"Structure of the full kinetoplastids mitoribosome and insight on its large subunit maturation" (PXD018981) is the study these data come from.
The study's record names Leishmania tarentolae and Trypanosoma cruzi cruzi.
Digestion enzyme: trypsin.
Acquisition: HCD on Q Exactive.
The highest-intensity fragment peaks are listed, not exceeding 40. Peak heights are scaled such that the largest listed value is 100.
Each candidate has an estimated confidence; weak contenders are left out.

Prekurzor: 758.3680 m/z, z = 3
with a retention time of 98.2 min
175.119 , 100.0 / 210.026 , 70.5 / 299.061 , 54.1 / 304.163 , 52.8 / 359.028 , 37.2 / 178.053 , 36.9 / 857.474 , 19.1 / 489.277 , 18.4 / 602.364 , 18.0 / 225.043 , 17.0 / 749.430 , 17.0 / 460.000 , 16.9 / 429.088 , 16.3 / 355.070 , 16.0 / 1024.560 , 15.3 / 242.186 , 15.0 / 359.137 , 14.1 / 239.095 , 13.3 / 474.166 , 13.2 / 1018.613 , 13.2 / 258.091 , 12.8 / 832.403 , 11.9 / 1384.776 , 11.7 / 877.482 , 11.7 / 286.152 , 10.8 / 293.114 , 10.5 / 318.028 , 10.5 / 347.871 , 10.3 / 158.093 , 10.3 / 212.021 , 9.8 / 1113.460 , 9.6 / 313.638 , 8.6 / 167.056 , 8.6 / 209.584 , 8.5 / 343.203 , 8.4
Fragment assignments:
ion	m/z
y_1-NH3	158.093
y_1	175.119
b_2	258.091
y_2-NH3	286.152
b_3	359.137
b_4	474.166
y_4	489.277
y_5	602.364
y_6	749.430
y_7	877.482
y_8	1024.560
Possible peptides:
  C[Carbamidomethyl]PTDYGRGGREFQFLSVQR - secure, 99%
Chemical formula: C98H149N31O30S; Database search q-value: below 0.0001; From protein: Uncharacterized protein (LtaPh_0301400, A0A640KCN9); Position in protein: 86-104; Organism: Leishmania tarentolae; Order taken from the database: C1-P2, Y5-E11, S16-Q18